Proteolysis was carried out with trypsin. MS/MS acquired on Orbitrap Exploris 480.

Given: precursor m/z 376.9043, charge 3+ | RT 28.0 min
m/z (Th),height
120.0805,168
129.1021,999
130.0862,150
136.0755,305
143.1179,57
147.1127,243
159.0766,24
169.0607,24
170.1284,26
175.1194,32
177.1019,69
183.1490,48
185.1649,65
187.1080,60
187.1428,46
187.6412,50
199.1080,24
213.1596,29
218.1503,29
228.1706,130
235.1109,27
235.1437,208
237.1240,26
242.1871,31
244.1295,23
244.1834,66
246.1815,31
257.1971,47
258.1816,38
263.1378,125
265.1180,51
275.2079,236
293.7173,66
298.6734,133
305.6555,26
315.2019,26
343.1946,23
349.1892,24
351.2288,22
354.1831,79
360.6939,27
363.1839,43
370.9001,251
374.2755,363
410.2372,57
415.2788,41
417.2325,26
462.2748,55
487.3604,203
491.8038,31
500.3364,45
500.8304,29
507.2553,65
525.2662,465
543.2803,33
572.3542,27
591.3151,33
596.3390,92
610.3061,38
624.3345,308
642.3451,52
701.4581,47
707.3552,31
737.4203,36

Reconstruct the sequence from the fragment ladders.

Precursor m/z = 376.9043, charge = 3+, neutral mass = 1127.691 Da.

y series (read from the C-terminus; start 19.018, water plus a proton):
y1 147.1127: +128.0949 = K
y2 275.2079: +128.0952 = K
y3 374.2755: +99.0676 = V
y4 487.3604: +113.0849 = L/I
y6 701.4581: +214.0977 = tentatively D + V, order unknown
Subtracting the last y ion from MH+: 427.24 = an open gap

b ladder from the N-terminus, baseline proton = 1.007:
b? 543.2803: +542.2730 = an open gap
b? 642.3451: +99.0648 = V

The complement of y 701.4581 lies 115.03 from b 543.2803: D

Partial sequence: [427.24 Da]DVLVKK. I and L are not distinguished.

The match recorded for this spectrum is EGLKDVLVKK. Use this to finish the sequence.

EGLK accounts for the 427.24 gap (calc. 427.243).
Whole peptide: calculated 1127.691 Da, measured 1127.691.

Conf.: 99%
Assignments:
mz,ion
129.10,y_1-H2O
130.09,y_1-NH3
147.11,y_1
159.08,a_2
169.06,b_2-H2O
185.16,int. VL-CO
187.64,y_3^2
213.16,int. VL
228.17,int. VK
242.19,int. LK
244.13,int. KD
244.18,y_4^2
257.20,y_2-H2O
258.18,y_2-NH3
263.14,b_5-H2O^2
275.21,y_2
293.72,y_5^2
343.19,int. KDV
351.23,y_6^2
370.90,precursor-H2O^3
374.28,y_3
410.24,b_4-H2O
415.28,y_7^2
487.36,y_4
491.80,b_9^2
500.34,y_9^2
525.27,b_5-H2O
543.28,b_5
624.33,b_6-H2O
642.35,b_6
701.46,y_6
737.42,b_7-H2O